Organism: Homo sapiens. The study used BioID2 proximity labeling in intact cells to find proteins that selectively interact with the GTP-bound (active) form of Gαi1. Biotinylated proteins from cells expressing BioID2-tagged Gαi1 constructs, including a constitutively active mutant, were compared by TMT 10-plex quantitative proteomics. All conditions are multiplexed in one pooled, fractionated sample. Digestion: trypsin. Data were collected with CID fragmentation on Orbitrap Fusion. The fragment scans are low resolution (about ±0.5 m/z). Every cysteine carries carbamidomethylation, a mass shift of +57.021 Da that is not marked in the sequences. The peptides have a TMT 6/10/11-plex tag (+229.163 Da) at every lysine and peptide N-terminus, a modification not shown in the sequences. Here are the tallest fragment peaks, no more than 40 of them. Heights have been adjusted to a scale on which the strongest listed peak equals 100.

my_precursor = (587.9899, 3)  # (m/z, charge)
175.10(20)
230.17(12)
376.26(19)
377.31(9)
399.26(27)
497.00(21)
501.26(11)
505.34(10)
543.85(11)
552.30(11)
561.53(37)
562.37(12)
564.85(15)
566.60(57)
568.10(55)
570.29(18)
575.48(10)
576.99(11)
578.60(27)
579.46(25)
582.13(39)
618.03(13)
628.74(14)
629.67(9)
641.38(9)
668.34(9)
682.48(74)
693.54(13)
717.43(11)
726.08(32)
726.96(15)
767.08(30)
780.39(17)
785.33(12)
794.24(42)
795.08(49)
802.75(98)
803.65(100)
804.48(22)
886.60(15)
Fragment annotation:
175.10	y1 +R
399.26	y3 +SH
641.38	y5 +LE
628.74	y8++ +KEE
693.54	y9++ +E
497.00	b4++
561.53	b5++ +E
618.03	b6++ +L
682.48	b7++ +E
726.08	b8++ +S
794.24	b9++ +H
552.30	b5-H2O++
582.13	parent-H2O+++
Top hit: FEKEELESHR - 0.99
Modified residues: only the fixed ones
Molecular formula: C72[13C]8H126N18[15N]2O24
Cleavages seen: 8 of 9
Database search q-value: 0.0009
Protein match: Sodium bicarbonate cotransporter 3 (SLC4A7, Q9Y6M7)
Taxon: Homo sapiens
Precursor neutral mass: 1760.948 Da
Order taken from the database: K3-E4